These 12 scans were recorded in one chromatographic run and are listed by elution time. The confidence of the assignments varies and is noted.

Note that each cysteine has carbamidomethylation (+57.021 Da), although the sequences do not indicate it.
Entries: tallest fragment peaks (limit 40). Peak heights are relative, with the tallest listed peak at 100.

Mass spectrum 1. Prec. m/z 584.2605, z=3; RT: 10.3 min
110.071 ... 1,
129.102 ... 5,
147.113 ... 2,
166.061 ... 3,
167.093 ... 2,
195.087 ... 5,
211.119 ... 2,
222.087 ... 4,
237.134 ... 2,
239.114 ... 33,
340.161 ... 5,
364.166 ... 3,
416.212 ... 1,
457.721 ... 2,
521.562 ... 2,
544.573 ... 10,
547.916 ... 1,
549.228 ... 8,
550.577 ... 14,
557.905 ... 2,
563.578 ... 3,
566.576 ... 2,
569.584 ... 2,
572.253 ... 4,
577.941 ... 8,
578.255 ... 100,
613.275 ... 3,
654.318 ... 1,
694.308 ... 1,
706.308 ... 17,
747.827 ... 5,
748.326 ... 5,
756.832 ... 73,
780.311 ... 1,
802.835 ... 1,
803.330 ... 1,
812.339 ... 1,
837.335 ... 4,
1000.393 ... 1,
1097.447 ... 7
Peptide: THTGEKPYGCQQCGK
Est. probability: 99%
Molecular formula: C71H111N23O25S2 | Share of listed intensity explained: 85% | Bond coverage: 10 of 14
Matched peaks: p-H2O^3+ = 578.255 | y13^2+ = 756.832 | b2 = 239.114 | y12^2+ = 706.308 | y14^3+ = 550.577 | y9^2+ = 549.228 | y9 = 1097.447 | y1-H2O = 129.102 | y13-H2O^2+ 13C = 748.326 | y13-H2O^2+ = 747.827 | b3 = 340.161 | y7 = 837.335 | y10^2+ = 613.275 | y3 = 364.166 | a2 = 211.119 | b8^2+ = 457.721 | y1 = 147.113 | y6 = 780.311 | internal-TGEK = 416.212 | b12^2+ = 694.308 | H immonium = 110.071 | y8 = 1000.393 | b14^2+ 13C = 803.330 | b6 = 654.318 | b14^2+ = 802.835

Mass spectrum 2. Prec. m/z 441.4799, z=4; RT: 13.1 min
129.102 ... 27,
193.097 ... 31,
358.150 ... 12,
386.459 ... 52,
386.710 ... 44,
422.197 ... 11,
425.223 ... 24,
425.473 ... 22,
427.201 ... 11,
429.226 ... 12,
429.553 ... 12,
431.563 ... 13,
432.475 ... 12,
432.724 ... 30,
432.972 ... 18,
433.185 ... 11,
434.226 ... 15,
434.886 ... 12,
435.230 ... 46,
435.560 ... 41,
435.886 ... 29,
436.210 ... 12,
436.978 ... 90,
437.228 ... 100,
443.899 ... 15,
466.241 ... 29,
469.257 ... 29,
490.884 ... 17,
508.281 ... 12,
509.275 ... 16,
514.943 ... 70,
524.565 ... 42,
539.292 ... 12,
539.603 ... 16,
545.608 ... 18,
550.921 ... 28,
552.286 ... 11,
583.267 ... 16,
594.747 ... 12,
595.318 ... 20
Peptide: GYHLSQHQKIHTGEK
Est. probability: 90%
Molecular formula: C77H119N25O23 | Share of listed intensity explained: 53% | Bond coverage: 6 of 14
Matched peaks: p-NH3^4+ = 437.228 | p-H2O^4+ = 436.978 | y13^3+ = 514.943 | y13^4+ = 386.459 | y13^4+ 13C = 386.710 | a2 = 193.097 | y12^3+ = 469.257 | internal-HLSQ = 466.241 | y1-H2O = 129.102 | b14^3+ = 539.603 | y4 = 434.226 | b11^3+ = 443.899 | y11^3+ = 431.563 | y9^2+ = 539.292 | b3 = 358.150

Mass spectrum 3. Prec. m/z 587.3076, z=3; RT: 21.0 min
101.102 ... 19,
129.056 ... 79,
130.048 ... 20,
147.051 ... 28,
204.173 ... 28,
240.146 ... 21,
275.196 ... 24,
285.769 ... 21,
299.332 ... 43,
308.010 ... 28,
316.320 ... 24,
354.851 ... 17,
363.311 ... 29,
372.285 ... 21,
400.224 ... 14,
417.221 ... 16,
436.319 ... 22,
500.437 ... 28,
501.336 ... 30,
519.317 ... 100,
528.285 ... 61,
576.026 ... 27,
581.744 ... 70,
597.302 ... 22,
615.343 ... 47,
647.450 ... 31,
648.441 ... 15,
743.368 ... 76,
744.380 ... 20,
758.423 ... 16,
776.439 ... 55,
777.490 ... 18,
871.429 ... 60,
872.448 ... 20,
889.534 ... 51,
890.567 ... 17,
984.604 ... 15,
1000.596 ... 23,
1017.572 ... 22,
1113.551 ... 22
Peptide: RENQSQQLEKPFAGK
Est. probability: 60%
Matched peaks: b12^2+ = 743.368 | y7 = 776.439 | y9 = 1017.572 | y7-H2O = 758.423

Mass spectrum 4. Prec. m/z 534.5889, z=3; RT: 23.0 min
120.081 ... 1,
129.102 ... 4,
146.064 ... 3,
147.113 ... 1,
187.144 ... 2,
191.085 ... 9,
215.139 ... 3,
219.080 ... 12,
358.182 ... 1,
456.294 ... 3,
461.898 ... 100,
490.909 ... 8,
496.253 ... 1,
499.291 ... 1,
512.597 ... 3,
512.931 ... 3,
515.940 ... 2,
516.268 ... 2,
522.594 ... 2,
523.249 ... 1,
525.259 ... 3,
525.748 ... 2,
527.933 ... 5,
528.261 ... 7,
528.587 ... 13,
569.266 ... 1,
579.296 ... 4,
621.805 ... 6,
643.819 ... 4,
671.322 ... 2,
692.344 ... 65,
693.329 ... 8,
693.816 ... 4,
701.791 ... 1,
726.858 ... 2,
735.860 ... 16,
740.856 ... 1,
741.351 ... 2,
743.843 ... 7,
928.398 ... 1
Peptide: MSPECARAAGDAPLR
Est. probability: 90%
Molecular formula: C64H108N22O22S2 | Share of listed intensity explained: 75% | Bond coverage: 5 of 14
Matched peaks: y13^3+ = 461.898 | y13^2+ = 692.344 | y14^2+ = 735.860 | p-H2O^3+ = 528.587 | b2 = 219.080 | a2 = 191.085 | y14^3+ = 490.909 | y12^2+ = 643.819 | y11^2+ = 579.296 | y4 = 456.294 | y14-H2O^2+ = 726.858

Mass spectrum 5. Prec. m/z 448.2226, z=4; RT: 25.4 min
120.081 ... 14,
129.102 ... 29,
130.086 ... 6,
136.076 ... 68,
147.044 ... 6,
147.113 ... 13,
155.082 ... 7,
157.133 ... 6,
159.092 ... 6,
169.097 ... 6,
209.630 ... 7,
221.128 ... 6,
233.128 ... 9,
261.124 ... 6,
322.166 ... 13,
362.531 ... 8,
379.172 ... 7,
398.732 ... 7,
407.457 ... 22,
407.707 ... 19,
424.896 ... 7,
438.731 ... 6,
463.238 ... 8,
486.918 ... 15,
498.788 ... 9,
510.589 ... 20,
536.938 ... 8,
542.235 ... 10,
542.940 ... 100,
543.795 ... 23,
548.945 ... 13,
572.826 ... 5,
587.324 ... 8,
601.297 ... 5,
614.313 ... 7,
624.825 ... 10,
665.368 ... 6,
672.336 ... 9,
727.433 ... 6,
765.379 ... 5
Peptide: YPGSHYPEIVRSPCK
Est. probability: 90%
Molecular formula: C80H120N22O23S | Share of listed intensity explained: 62% | Bond coverage: 5 of 14
Matched peaks: y14^3+ = 542.940 | Y immonium = 136.076 | y1-H2O = 129.102 | y14^4+ = 407.457 | y13^3+ = 510.589 | y14^4+ 13C = 407.707 | y1 = 147.113 | b5 = 542.235 | y10^2+ = 624.825 | a2 = 233.128 | y9^3+ = 362.531 | internal-PGSH = 379.172 | internal-PG = 155.082 | b2 = 261.124 | y1-NH3 = 130.086 | y13^2+ = 765.379

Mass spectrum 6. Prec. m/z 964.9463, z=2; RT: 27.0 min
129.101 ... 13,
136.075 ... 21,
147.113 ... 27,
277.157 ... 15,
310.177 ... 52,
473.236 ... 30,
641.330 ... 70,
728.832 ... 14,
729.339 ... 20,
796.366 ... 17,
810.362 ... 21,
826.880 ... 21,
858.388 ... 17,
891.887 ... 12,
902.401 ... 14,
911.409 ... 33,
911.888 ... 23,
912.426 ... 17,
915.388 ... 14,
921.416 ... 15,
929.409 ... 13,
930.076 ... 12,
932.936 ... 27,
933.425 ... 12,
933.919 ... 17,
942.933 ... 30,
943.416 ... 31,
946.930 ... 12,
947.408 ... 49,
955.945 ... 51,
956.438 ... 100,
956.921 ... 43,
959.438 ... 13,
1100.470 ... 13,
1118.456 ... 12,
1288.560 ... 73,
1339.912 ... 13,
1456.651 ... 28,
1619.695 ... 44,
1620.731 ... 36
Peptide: LYYNTRECSTPAYYK
Est. probability: 90%
Molecular formula: C87H125N21O27S | Share of listed intensity explained: 57% | Bond coverage: 6 of 14
Matched peaks: p-NH3^2+ = 956.438 | b10 = 1288.560 | y5 = 641.330 | y2 = 310.177 | p-H2O^2+ = 955.945 | b13 = 1619.695 | y3 = 473.236 | b12 = 1456.651 | y1 = 147.113 | Y immonium = 136.075 | y13^2+ = 826.880 | b13^2+ = 810.362 | b12^2+ 13C = 729.339 | b2 = 277.157 | b12^2+ = 728.832 | y1-H2O = 129.101 | b8 = 1100.470 | b14^2+ = 891.887

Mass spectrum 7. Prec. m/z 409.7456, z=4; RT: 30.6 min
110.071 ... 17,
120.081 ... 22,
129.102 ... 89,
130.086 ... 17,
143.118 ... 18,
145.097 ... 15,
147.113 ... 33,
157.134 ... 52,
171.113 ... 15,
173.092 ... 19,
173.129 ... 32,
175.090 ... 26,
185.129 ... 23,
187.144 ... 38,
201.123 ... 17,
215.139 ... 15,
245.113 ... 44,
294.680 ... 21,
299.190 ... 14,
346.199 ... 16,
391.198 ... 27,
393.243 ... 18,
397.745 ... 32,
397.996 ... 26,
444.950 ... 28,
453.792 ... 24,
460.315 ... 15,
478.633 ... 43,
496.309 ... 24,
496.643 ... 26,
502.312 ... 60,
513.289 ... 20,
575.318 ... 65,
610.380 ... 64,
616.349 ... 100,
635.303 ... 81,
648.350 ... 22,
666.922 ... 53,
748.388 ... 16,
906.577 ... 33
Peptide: MATLGQKPVIHTVLK
Est. probability: 99%
Molecular formula: C74H130N20O19S | Share of listed intensity explained: 39% | Bond coverage: 8 of 14
Matched peaks: y1-H2O = 129.102 | y11^2+ = 610.380 | y14^3+ = 502.312 | y12^2+ = 666.922 | y13^3+ = 478.633 | y8 = 906.577 | y1 = 147.113 | y12^3+ = 444.950 | a2 = 175.090 | y8^2+ = 453.792 | H immonium = 110.071 | y1-NH3 = 130.086 | y4 = 460.315 | y5^2+ = 299.190

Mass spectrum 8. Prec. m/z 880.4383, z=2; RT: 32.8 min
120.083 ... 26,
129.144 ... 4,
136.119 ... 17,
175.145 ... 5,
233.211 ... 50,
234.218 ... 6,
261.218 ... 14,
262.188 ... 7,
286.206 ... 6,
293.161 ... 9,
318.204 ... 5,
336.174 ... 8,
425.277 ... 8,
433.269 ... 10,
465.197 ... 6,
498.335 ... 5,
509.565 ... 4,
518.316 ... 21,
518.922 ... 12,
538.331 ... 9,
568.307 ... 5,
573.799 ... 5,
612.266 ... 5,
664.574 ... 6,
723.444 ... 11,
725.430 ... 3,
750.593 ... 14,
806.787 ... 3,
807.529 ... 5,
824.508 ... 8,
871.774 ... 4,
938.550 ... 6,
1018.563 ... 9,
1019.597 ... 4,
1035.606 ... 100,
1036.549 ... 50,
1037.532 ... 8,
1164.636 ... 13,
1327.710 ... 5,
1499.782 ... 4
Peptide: FIGDYEPNTGKLYSR
Est. probability: 60%
Matched peaks: F immonium = 120.083 | y10-H2O^2+ = 573.799

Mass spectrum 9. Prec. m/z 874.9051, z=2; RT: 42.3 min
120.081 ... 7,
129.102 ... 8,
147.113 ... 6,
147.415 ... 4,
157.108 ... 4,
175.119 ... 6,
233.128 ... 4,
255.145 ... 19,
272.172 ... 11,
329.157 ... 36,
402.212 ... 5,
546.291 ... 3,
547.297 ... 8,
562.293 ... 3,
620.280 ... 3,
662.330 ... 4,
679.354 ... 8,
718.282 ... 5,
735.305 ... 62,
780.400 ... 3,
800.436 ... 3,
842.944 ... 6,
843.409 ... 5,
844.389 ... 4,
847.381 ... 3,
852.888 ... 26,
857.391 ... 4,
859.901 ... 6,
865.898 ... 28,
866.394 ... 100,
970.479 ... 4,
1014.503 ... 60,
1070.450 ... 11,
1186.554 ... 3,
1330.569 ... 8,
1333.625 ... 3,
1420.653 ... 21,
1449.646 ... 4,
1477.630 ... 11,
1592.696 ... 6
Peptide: RGDSFGDSFTPYFPR
Est. probability: 99%
Molecular formula: C80H109N21O24 | Share of listed intensity explained: 82% | Bond coverage: 11 of 14
Matched peaks: p-NH3^2+ = 866.394 | b7 = 735.305 | y8 = 1014.503 | b3 = 329.157 | p-H2O^2+ = 865.898 | y12 = 1420.653 | y2-NH3 = 255.145 | b10 = 1070.450 | b13 = 1477.630 | y2 = 272.172 | y5 = 679.354 | b12 = 1330.569 | F immonium = 120.081 | y14 = 1592.696 | y1 = 175.119 | y3-NH3 = 402.212 | b7-NH3 = 718.282 | a13 = 1449.646 | y5-NH3 = 662.330 | y1-H2O = 157.108 | y6 = 780.400 | y10 = 1186.554 | y11 = 1333.625 | b6 = 620.280

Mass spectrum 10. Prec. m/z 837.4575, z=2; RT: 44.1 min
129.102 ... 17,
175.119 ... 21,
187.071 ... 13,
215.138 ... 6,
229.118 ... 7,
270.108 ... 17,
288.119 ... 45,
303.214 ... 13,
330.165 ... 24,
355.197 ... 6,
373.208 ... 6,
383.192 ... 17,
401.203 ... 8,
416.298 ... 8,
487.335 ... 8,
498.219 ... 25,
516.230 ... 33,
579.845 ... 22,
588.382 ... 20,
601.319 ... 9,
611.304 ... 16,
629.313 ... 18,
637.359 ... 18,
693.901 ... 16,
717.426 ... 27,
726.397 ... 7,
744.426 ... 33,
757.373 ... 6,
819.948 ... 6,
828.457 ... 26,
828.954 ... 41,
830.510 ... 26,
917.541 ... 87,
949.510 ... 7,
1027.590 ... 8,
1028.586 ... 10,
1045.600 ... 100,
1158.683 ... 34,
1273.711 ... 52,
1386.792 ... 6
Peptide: GETLDIQSLETAIKR
Est. probability: 99%
Molecular formula: C71H124N20O26 | Share of listed intensity explained: 95% | Bond coverage: 13 of 14
Matched peaks: y9 = 1045.600 | y8 = 917.541 | y11 = 1273.711 | b3 = 288.119 | p-H2O^2+ 13C = 828.954 | y10 = 1158.683 | b5 = 516.230 | y13^2+ = 744.426 | y6 = 717.426 | y7 = 830.510 | p-H2O^2+ = 828.457 | b5-H2O = 498.219 | internal-TLD = 330.165 | y10^2+ = 579.845 | y1 = 175.119 | y5 = 588.382 | y11^2+ = 637.359 | b6 = 629.313 | b4-H2O = 383.192 | b3-H2O = 270.108 | y12^2+ = 693.901 | b6-H2O = 611.304 | b2 = 187.071 | y2 = 303.214 | y9-H2O 13C = 1028.586 | a6 = 601.319 | y4 = 487.335 | y9-H2O = 1027.590 | y3 = 416.298 | b4 = 401.203 | internal-LD = 229.118 | y12 = 1386.792 | internal-TL = 215.138 | a4 = 373.208 | b7 = 757.373

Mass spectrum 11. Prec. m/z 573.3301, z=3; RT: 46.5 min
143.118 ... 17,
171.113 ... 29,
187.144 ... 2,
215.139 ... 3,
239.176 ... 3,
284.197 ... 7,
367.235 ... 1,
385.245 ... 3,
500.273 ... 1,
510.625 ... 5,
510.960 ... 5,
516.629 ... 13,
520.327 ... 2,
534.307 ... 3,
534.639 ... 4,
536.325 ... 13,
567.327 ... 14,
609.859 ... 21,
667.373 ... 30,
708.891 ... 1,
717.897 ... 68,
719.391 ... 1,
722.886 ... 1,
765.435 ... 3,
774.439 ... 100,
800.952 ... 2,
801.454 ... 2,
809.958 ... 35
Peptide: VALTDFPQRGLFVVR
Est. probability: 99%
Molecular formula: C80H128N22O20 | Share of listed intensity explained: 94% | Bond coverage: 7 of 14
Matched peaks: y13^2+ = 774.439 | y12^2+ = 717.897 | y14^2+ = 809.958 | y11^2+ = 667.373 | b2 = 171.113 | y10^2+ = 609.859 | a2 = 143.118 | p-H2O^3+ = 567.327 | y9^2+ = 536.325 | y13^3+ = 516.629 | b3 = 284.197 | y13-H2O^2+ = 765.435 | internal-LT = 215.139 | b4 = 385.245 | y14-H2O^2+ 13C = 801.454 | y14-H2O^2+ = 800.952 | y4 = 520.327 | internal-LT-CO = 187.144 | b5 = 500.273 | b4-H2O = 367.235 | y12-H2O^2+ = 708.891

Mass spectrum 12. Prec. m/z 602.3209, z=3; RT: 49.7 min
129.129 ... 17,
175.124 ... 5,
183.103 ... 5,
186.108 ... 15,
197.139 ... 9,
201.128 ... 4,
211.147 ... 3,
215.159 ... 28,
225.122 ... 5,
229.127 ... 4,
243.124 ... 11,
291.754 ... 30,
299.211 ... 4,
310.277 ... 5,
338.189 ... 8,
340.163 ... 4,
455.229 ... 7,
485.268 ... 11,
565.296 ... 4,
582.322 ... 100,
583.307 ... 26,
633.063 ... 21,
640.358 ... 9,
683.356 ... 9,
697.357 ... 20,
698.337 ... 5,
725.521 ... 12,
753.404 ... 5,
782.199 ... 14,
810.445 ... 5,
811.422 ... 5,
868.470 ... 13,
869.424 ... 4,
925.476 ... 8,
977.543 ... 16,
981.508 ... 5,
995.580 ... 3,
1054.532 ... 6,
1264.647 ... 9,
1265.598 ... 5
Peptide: ELIGKPLEDLDPFYR
Est. probability: 60%
Matched peaks: b9-H2O = 977.543 | y3^2+ = 243.124 | b2-H2O = 225.122 | y5-H2O^2+ = 340.163

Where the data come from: Recorded for this sample: run type: standard. The technique used to fragment the peptides was HCD. Source: synthetic peptides.